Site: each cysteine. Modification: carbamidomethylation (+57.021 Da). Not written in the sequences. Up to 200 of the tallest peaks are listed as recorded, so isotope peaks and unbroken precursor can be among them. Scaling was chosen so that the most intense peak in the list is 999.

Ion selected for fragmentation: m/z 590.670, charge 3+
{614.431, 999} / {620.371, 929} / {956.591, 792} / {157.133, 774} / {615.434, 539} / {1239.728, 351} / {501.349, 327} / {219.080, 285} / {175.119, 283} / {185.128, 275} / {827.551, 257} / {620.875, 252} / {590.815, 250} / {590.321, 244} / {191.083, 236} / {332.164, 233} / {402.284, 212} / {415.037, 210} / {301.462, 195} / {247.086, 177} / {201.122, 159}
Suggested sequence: ALM[+15.9949]AGAPSVENVLVVKR (99%)
PTMs: oxidation on M3 | Chemical formula: C77H136N22O23S | Calculated mass: 1768.9869 Da | Matched intensity: 85% | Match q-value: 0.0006
Labelled peaks:
y1	175.119
y3	402.284
y4	501.349
y5	614.431
y7	827.551
y8	956.591
y11	1239.728
y11(2+)	620.371
b2	185.128
b3	332.164
a2	157.133
internal-M[+15.9949]A-CO	191.083
internal-M[+15.9949]A	219.080
y5 iso1	615.434
y11(2+) iso1	620.875

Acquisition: Field populations of the nitrogen-fixing cyanobacterium Trichodesmium were sampled over a diel cycle in the subtropical Atlantic to follow day-night oscillations of the proteome. Colonies were collected in biological triplicate at several time points, and the study asks how photosynthesis and nitrogen fixation can occur together during the day. Recorded for this sample: organism: Trichodesmium; material: colonies of mixed morphology; setting: open ocean surface, subtropical Atlantic; extract: SDS protein extract, tryptic digest. The protein sample was treated with trypsin for digestion. Instrument: Q Exactive HF.